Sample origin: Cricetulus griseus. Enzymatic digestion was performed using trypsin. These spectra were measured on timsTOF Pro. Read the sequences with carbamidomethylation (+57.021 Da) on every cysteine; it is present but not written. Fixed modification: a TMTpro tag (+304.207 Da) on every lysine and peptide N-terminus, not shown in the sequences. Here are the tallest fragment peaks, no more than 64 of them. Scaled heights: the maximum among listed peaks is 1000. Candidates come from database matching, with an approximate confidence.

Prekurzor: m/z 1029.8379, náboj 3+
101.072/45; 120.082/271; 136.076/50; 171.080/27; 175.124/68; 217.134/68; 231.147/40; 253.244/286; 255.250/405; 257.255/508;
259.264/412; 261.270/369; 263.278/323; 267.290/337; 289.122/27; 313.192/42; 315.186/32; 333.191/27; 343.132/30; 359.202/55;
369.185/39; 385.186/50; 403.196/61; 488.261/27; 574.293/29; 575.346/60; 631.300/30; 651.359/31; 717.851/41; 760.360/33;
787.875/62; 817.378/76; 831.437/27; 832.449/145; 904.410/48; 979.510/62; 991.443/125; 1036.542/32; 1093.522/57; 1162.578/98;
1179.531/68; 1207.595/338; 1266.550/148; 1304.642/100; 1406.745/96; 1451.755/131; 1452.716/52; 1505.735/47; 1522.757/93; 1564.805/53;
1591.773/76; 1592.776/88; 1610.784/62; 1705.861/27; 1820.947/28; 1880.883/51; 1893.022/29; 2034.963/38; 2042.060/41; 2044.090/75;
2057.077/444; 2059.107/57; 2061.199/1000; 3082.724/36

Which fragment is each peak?
101.072: immonium Q
120.082: immonium F
359.202: y3
403.196: int(PFAS)
574.293: y5
575.346: b3
760.360: y7
817.378: y8
832.449: b5
904.410: y9
979.510: b6
991.443: y10
1036.542: b7
1179.531: y12
1207.595: b9
1266.550: y13
1304.642: b10
1505.735: b12-NH3
1522.757: b12
1591.773: b13-H2O
1592.776: b13-NH3
1705.861: b14-NH3
1880.883: y19
2034.963: y21-NH3

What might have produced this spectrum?
AAQEQFGGNPFASLVSSTSSGEGSQPSR
Confidence: very high, 99%

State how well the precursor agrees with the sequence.
Calculated m/z: 1029.8361; error: +1.7 ppm.

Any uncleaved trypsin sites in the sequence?
None were missed.